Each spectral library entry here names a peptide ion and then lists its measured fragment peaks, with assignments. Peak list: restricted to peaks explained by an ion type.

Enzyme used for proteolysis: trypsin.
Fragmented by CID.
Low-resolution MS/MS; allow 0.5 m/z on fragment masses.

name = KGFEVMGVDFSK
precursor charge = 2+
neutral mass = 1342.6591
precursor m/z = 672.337
质荷比, 相对强度, 归属
315.19, 11, b(3)-18
381.32, 76, y(3)
496.42, 40, y(4)
561.37, 41, b(5)
599.41, 16, b(11)^2+ or y(11)-18^2+
652.37, 40, y(6)
663.11, 95, prec-18^2+
692.53, 36, b(6)
783.49, 35, y(7)
784.39, 12, y(7) 13C
848.63, 28, b(8)
882.51, 50, y(8)
963.53, 98, b(9)
1197.50, 26, b(11)
1215.44, 100, y(11)
1216.47, 11, y(11) 13C
Assignment confidence: confident